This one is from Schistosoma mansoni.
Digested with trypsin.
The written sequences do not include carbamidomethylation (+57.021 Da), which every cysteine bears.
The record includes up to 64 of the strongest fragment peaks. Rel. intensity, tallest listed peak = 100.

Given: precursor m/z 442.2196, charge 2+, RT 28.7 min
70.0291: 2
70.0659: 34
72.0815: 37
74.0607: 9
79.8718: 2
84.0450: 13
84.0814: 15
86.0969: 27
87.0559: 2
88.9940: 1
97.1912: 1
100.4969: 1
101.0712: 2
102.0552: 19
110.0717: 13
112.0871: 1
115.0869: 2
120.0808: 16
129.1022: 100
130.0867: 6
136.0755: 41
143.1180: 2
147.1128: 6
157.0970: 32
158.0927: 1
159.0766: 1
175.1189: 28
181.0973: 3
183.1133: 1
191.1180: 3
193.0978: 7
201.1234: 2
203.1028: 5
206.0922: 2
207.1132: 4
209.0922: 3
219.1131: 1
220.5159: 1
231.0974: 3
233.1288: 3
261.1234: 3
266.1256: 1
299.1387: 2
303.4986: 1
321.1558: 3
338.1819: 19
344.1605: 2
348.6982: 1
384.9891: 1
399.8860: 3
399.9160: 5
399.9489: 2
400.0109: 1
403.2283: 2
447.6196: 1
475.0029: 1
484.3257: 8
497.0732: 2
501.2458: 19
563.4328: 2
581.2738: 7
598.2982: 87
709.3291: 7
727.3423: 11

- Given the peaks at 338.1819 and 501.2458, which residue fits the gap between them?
  The residue matching the gap of 163.0639 is tyrosine (Y), residue mass 163.0633.

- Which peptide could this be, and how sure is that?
  GVEPYYR
Confidence: 99%

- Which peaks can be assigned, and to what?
  129.1022 → a2
598.2982 → y4
136.0755 → Imm-Y
72.0815 → Imm-V
70.0659 → Imm-P
157.0970 → b2
175.1189 → y1
102.0552 → Imm-E
501.2458 → y3
338.1819 → y2
84.0450 → Imm-E-H2O
727.3423 → y5
581.2738 → y4-NH3
233.1288 → internal PY-CO
321.1558 → y2-NH3
261.1234 → internal PY
158.0927 → y1-NH3
112.0871 → Imm-R-NH3

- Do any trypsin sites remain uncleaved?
  Zero.

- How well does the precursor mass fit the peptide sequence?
  The computed m/z is 442.2191; the error is therefore +1.2 ppm.

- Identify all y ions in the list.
  y1, y2, y3, y4 and y5.